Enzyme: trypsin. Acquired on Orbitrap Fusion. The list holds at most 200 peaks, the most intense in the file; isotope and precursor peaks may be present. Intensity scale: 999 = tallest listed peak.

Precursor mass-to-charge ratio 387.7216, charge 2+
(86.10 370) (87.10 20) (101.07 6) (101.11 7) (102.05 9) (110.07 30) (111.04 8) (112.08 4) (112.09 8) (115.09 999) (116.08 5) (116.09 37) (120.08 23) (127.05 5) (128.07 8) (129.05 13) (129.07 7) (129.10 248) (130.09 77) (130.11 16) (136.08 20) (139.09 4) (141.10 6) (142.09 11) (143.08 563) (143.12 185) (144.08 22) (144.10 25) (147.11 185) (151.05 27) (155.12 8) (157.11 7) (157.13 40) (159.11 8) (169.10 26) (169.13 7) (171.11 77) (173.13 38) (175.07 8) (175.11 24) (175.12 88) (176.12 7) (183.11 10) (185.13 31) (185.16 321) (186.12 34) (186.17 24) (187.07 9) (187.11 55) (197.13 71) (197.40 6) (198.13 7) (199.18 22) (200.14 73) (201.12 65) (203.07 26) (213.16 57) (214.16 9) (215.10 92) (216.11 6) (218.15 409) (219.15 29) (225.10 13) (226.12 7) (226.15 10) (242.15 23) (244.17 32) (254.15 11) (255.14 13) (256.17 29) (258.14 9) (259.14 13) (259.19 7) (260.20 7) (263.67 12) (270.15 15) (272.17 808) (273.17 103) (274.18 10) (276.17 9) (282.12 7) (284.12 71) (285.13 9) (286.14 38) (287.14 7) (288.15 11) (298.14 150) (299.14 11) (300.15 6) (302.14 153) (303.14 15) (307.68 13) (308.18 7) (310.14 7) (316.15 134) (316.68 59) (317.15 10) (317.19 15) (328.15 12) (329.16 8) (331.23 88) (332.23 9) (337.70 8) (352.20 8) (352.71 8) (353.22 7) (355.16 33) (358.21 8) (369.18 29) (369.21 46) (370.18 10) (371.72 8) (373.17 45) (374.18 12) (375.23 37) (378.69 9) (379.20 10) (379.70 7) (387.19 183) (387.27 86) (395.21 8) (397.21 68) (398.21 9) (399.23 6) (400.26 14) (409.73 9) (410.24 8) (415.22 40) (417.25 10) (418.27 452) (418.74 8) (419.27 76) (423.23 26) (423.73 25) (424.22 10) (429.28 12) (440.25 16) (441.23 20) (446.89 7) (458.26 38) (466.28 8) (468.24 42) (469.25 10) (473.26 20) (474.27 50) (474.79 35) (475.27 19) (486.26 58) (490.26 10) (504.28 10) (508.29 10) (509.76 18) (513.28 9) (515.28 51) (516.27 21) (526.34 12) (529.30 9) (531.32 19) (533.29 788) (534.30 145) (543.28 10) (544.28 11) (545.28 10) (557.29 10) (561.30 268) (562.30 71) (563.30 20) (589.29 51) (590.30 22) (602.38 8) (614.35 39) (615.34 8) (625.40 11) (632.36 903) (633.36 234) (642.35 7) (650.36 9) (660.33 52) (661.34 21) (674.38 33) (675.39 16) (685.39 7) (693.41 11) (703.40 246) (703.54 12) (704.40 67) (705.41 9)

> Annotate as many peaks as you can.
147.11 y1+ +K | 218.15 y2+ +A | 331.23 y3+ +L | 418.27 y4+ +S | 533.29 y5+ +D | 632.36 y6+ +V | 316.68 y6++ | 703.40 y7+ +A | 352.20 y7++ | 143.08 b2+ +AA | 242.15 b3+ +V | 557.29 b6+ +DSL | 129.10 y1-H2O+ | 130.09 y1-NH3+ | 200.14 y2-H2O+ | 201.12 y2-NH3+ | 400.26 y4-H2O+ | 515.28 y5-H2O+ | 516.27 y5-NH3+ | 258.14 y5-H2O++ | 614.35 y6-H2O+ | 307.68 y6-H2O++ | 685.39 y7-H2O+ | 115.09 a2+ | 143.12 int. AV-CO | 157.13 int. LA-CO | 171.11 int. AV | 175.07 int. DS-CO | 185.13 int. LA | 187.11 int. VD-CO | 203.07 int. DS | 215.10 int. VD | 284.12 int. VDS-H2O | 286.14 int. AVD | 298.14 int. DSL-H2O | 302.14 int. VDS | 316.15 int. DSL | 373.17 int. AVDS | 387.19 int. DSLA | 415.22 int. VDSL | 86.10 immonium L/I | 101.11 immonium K | 87.10 immonium L/I iso1 | 116.09 a2+ iso1 | 130.11 y1-H2O+ iso1 | 144.08 b2+ iso1 | 216.11 int. VD iso1 | 219.15 y2+ iso1 | 285.13 int. VDS-H2O iso1 | 287.14 int. AVD iso1 | 299.14 int. DSL-H2O iso1 | 303.14 int. VDS iso1 | 308.18 y6-H2O++ iso1 | 317.15 int. DSL iso1 | 317.19 y6++ iso1 | 332.23 y3+ iso1 | 374.18 int. AVDS iso1 | 419.27 y4+ iso1 | 534.30 y5+ iso1 | 633.36 y6+ iso1 | 704.40 y7+ iso1

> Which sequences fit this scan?
AAVDSLAK [0.99]

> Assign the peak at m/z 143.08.
The peak at m/z 143.08 is the ion b2+, which here means the first 2 residues (AA), charge 1+.